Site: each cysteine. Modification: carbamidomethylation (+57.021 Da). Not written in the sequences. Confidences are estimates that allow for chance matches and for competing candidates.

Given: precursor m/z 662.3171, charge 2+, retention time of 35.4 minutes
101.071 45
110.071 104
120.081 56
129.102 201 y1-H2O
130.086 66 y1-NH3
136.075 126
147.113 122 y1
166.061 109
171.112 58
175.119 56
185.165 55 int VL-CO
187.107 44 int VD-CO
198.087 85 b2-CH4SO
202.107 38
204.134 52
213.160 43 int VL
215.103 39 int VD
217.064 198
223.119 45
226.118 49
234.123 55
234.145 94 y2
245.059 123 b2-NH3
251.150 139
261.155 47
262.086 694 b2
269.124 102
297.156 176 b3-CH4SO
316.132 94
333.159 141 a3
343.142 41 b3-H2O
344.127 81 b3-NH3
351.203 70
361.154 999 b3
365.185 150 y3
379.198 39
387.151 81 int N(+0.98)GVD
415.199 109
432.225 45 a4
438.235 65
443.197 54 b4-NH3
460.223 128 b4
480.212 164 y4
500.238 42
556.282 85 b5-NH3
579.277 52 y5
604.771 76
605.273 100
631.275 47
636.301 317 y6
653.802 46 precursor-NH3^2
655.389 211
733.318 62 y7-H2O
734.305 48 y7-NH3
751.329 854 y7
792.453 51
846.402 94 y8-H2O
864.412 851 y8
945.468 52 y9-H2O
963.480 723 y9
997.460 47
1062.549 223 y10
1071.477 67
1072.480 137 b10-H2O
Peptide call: M(+15.99)NVVLN(+0.98)GVDMSK
Match confidence: 99%
Molecular formula: C54H94N14O20S2; Mass error: -1.0 ppm; Bond coverage: 10 of 11; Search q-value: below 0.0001; Precursor neutral mass: 1322.620 Da

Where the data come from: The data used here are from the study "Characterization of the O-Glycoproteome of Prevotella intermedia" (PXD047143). The sample was taken from Prevotella intermedia ATCC 25611 = DSM 20706. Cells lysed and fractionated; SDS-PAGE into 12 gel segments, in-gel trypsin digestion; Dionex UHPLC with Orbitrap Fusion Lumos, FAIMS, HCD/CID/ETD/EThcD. Recorded for this sample: strain: ATCC 25611. The proteins were cleaved with trypsin. The experiment used Orbitrap Fusion Lumos as its mass spectrometer.